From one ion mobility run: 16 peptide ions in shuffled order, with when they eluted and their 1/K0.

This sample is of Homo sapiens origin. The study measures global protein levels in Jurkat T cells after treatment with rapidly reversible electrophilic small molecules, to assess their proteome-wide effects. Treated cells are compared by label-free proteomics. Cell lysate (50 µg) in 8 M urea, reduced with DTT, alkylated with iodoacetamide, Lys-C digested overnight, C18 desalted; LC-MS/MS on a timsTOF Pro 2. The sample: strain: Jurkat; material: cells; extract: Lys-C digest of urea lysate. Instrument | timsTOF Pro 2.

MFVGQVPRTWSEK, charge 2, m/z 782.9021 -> 1/K0 1.063, RT 29.9 min
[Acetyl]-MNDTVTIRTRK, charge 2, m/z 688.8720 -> 1/K0 0.990, RT 22.2 min
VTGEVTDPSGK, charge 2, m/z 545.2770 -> 1/K0 0.818, RT 16.5 min
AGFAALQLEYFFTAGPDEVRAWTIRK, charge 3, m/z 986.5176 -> 1/K0 1.059, RT 50.2 min
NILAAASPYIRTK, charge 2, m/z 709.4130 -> 1/K0 1.027, RT 31.2 min
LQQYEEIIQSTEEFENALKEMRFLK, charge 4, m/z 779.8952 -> 1/K0 0.952, RT 52.2 min
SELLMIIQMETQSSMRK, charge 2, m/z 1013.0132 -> 1/K0 1.222, RT 42.6 min
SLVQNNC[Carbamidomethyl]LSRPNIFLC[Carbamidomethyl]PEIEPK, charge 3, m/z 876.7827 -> 1/K0 0.984, RT 38.0 min
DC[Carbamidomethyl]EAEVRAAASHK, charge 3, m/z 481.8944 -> 1/K0 0.753, RT 18.1 min
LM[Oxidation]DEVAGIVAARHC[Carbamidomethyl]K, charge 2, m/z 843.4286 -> 1/K0 1.149, RT 24.0 min
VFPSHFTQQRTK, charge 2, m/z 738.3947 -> 1/K0 1.010, RT 19.2 min
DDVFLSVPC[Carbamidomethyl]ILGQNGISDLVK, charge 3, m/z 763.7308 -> 1/K0 0.951, RT 52.3 min
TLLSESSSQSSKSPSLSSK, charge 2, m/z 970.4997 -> 1/K0 1.162, RT 22.4 min
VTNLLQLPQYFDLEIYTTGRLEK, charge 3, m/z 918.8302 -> 1/K0 1.066, RT 50.1 min
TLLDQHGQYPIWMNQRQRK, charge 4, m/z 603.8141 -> 1/K0 0.814, RT 28.9 min
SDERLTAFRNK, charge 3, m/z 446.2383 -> 1/K0 0.748, RT 18.8 min